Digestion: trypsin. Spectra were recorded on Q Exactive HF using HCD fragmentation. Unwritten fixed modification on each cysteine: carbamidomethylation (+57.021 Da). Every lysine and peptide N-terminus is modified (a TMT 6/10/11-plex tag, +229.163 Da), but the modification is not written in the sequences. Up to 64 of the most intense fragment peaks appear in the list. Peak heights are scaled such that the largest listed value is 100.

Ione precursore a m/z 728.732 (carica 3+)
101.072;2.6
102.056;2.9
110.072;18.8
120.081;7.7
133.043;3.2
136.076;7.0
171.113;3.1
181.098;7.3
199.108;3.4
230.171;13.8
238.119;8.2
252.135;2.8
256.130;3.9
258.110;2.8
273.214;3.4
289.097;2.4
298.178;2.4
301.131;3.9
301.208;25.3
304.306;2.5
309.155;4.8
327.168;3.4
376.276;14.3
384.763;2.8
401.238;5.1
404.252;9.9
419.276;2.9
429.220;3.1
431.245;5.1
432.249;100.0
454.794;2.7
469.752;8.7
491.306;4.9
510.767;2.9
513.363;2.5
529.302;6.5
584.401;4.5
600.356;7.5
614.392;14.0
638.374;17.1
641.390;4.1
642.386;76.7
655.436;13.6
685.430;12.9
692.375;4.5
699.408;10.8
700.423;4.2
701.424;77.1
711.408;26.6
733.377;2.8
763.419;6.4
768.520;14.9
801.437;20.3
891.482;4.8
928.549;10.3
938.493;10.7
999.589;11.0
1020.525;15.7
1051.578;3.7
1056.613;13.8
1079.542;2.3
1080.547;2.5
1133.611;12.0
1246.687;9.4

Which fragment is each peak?
376.276 → y1
491.306 → y2
638.374 → y3
801.437 → y4
938.493 → y5
469.752 → y5++
1051.578 → y6
600.356 → b3
763.419 → b4
891.482 → b5
1020.525 → b6
1133.611 → b7
1246.687 → b8
692.375 → b9++
101.072 → immonium Q
102.056 → immonium E
110.072 → immonium H
120.081 → immonium F
136.076 → immonium Y
230.171 → intact tag

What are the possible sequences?
EQLYQEIIHYFDK
Est. probability: 99%

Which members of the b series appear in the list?
b3, b4, b5, b6, b7, b8 and b9.

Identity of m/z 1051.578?
The ion at m/z 1051.578 is y6, corresponding to the last 6 residues (IHYFDK), charge 1+.

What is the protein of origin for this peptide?
Dedicator of cyto-kinesis 1 (Dock1, A0ABK0LYE1), residues 1295 to 1307; number of other genes with the same peptide: 1.